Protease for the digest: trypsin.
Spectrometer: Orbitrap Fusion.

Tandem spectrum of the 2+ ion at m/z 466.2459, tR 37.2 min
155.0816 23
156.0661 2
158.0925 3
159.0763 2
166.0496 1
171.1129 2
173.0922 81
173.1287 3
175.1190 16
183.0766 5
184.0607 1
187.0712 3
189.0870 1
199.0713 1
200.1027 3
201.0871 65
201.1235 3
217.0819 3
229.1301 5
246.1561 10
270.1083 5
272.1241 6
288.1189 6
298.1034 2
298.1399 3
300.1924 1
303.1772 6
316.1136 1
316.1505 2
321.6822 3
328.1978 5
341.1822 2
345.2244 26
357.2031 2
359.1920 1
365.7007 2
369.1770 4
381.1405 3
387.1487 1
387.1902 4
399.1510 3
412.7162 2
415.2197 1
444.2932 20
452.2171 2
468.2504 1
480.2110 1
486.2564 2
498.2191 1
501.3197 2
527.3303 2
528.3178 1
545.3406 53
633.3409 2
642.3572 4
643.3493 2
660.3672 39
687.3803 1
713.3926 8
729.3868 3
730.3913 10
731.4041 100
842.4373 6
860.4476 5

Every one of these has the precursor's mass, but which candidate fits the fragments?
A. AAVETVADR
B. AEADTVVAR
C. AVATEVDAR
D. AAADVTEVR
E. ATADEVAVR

Option: B; peptide: AEADTVVAR.

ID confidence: 0.99
Annotated peaks:
175.1190 → y1
246.1561 → y2
345.2244 → y3
444.2932 → y4
545.3406 → y5
660.3672 → y6
731.4041 → y7
860.4476 → y8
201.0871 → b2
272.1241 → b3
387.1487 → b4
158.0925 → y1-NH3
229.1301 → y2-NH3
328.1978 → y3-NH3
527.3303 → y5-H2O
528.3178 → y5-NH3
642.3572 → y6-H2O
321.6822 → y6-H2O 2+
713.3926 → y7-H2O
357.2031 → y7-H2O 2+
842.4373 → y8-H2O
183.0766 → b2-H2O
173.0922 → a2
159.0763 → int AD-CO
171.1129 → int VA
173.1287 → int TV-CO
187.0712 → int AD
189.0870 → int DT-CO
199.0713 → int DT-H2O
201.1235 → int TV
217.0819 → int DT
270.1083 → int ADT-H2O
288.1189 → int ADT
298.1034 → int EAD-H2O
298.1399 → int DTV-H2O
300.1924 → int TVV
316.1136 → int EAD
316.1505 → int DTV
387.1902 → int ADTV
415.2197 → int DTVV